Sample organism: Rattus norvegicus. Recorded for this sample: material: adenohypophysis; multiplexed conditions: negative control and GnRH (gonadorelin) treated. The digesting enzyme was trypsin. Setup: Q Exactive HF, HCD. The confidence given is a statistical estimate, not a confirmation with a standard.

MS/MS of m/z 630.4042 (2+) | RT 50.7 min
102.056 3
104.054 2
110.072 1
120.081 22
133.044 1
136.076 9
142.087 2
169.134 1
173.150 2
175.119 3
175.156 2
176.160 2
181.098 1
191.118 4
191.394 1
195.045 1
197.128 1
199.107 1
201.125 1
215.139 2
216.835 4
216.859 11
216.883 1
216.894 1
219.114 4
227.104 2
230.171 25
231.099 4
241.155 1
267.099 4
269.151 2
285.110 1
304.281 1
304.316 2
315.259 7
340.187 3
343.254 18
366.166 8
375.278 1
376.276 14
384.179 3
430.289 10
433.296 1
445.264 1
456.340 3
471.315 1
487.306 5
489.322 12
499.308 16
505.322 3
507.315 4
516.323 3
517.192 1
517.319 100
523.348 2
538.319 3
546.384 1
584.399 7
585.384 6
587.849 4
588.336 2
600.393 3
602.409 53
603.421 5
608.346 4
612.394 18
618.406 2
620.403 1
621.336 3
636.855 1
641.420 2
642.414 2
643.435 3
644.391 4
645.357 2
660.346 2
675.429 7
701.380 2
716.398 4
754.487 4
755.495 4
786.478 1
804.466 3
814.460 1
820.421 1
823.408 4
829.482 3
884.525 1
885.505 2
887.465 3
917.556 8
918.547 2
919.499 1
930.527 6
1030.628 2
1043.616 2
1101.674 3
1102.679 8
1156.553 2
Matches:
- (tmt)-LLEGIEK(tmt) [50%]
- (tmt)-ILEGLEK(tmt) [50%]
These differ only by I and L, which have the same mass.
Assignments, assuming the first: 230.171: intact tag | 343.254: b1 | 376.276: y1 | 917.556: y6 | 675.429: y4 | 315.259: a1 | 585.384: b3 | 487.306: y2-H2O | 755.495: b5 | 600.393: y3-H2O | 505.322: y2 | 804.466: y5 | 456.340: b2 | 102.056: immonium E | 642.414: b4 | 618.406: y3 | 884.525: b6